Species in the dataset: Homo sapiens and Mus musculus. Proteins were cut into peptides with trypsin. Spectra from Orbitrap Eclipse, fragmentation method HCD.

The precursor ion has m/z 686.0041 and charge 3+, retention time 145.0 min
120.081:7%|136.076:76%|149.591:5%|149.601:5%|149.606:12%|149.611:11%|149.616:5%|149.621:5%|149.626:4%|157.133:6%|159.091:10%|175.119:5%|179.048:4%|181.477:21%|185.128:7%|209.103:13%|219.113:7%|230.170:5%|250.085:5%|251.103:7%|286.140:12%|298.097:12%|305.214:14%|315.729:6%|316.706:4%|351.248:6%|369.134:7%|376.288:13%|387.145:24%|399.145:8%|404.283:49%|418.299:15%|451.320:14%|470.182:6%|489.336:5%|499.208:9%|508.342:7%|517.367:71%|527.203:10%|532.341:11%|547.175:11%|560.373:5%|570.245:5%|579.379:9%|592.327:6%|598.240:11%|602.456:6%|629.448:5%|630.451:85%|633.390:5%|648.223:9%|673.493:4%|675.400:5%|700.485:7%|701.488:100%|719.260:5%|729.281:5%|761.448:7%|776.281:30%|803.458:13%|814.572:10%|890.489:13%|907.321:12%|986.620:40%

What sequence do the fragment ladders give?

The precursor ion at m/z 686.0041 carries charge 3+, so its neutral mass is 2054.990 Da.

y ions in order from the C-terminus, measured from water plus a proton (19.018):
y1 179.048: +160.030 = C(+57.02)
y2 250.085: +71.037 = A
y3 387.145: +137.060 = H
y4 547.175: +160.030 = C(+57.02)
y5 648.223: +101.048 = T
y6 719.260: +71.037 = A
y7 776.281: +57.021 = G
y8 907.321: +131.040 = M
The last y ion falls 1148.68 short of MH+, which corresponds to residues left unassigned

b series, N-terminal residue first, counted from a proton (1.007):
b1 404.283: +403.276 = V with the terminal +304.21
b2 517.367: +113.084 = L/I
b3 630.451: +113.084 = L/I
b4 701.488: +71.037 = A
b5 814.572: +113.084 = L/I
b7 986.620: +172.048 = a gap that fits D + G (order open)

Between the cleavages of b 986.620 and y 907.321, by the precursor mass: 163.06 = Y

From these steps alone: (tmtpro)-VLLAL<gap 172.048>YMGATC(cam)HAC(cam). L is written for L/I.

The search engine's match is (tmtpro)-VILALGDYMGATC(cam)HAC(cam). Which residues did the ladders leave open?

- GD: calculated 172.048, observed 172.048
Calculated mass 2054.991 Da; observed 2054.990 Da.

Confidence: almost certain, 99%
Interpreted peaks: y1 = 179.048, y2 = 250.085, y3 = 387.145, y4 = 547.175, y5 = 648.223, y6 = 719.260, y7 = 776.281, y8 = 907.321, b1 = 404.283, b2 = 517.367, b3 = 630.451, b4 = 701.488, b5 = 814.572, b7 = 986.620, y3-H2O = 369.134, a1 = 376.288, a3 = 602.456, a4 = 673.493, int(LA-CO) = 157.133, int(LA) = 185.128, int(HA) = 209.103, int(LGD) = 286.140, int(C(cam)H) = 298.097, int(TC(cam)H) = 399.145, int(ATC(cam)H) = 470.182, Imm-Y = 136.076, whole tag = 305.214